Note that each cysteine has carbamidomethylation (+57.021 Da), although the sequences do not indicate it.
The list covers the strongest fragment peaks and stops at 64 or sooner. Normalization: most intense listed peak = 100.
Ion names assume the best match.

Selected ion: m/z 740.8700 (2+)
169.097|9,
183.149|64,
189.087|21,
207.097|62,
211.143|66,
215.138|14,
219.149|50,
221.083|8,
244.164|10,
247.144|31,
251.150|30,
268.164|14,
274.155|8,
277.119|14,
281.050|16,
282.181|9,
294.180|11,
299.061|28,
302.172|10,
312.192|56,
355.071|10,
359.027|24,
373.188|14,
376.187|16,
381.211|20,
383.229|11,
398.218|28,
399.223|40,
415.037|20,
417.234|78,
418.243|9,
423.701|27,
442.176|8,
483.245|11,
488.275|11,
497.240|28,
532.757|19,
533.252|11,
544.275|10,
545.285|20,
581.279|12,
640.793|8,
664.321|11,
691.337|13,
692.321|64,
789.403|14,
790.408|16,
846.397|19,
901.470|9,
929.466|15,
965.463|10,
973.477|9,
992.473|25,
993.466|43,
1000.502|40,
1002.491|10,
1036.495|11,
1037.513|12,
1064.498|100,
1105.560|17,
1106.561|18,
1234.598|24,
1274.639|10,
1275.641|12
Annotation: y3 +FSK = 381.211; y4 +Y = 544.275; y8 = 992.473; y9 +L = 1105.560; y10 +E = 1234.598; b2 +VF = 247.144; b3 +E = 376.187; b6 +LSD = 691.337; b7 +V = 790.408; a2 = 219.149; y9 iso1 = 1106.561
Candidate: VFELSDVFYFSK (99%)
PTMs: none
Calculated monoisotopic mass: 1479.7286 Da
Error: -2.1 ppm
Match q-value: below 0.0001
Residues the ladder does not order: V1-F2, S5-D6, F10-K12

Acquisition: Species of origin: Cricetulus griseus. Sample conditions: strain: CHO-K1 (monoclonal antibody producing); material: cells; medium: SFM-II; treatment: 37 °C (no shift). Digestion protease: trypsin. Peptides were fragmented with HCD and the spectra were recorded on Orbitrap Eclipse.